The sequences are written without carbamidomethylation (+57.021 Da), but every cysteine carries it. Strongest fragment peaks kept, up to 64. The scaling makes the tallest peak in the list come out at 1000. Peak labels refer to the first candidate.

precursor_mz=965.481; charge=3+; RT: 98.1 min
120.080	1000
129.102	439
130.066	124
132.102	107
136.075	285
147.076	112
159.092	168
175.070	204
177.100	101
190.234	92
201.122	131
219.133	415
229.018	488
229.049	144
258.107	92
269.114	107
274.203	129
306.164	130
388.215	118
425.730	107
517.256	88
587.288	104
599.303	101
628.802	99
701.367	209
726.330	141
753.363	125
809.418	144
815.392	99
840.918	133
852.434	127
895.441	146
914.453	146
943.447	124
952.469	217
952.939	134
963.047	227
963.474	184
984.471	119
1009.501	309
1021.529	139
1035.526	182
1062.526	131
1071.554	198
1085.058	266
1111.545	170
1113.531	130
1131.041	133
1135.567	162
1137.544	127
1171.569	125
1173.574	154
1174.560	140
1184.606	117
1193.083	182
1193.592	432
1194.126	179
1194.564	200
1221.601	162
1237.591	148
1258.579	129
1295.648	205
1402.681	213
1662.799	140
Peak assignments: 132.102 is y(1) +L, 219.133 is y(2) +S, 306.164 is y(3) +S, 726.330 is y(7), 1295.648 is y(12), 1173.574 is b(11), 587.288 is b(11)++, 1035.526 is b(19)++, 1085.058 is b(20)++ +V, 1135.567 is b(21)++ +T, 1193.083 is b(22)++ +D, 1221.601 is b(23)++ +G, 201.122 is y(2)-H2O, 852.434 is y(16)-H2O++, 120.080 is immonium F, 159.092 is immonium W, 1193.592 is b(22)++ isotope
Candidate: KDALSSVQESQVAQQARGWVTDGFSSL, fairly high, 90%
Modifications: none | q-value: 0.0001 | Source protein: Apolipoprotein C-III (APOC3, P02656) | Residues: 44-70 | Organism: Homo sapiens | Residues the ladder does not order: K1-Q11, V12-Q15, A16-W19

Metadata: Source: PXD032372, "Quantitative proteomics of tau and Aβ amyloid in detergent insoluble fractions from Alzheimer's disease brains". The sample was taken from Homo sapiens. Conditions of this sample: material: frontal cortex; clinical group: Alzheimer's disease. The protease here was Lys-N. Acquired on Orbitrap Eclipse with HCD.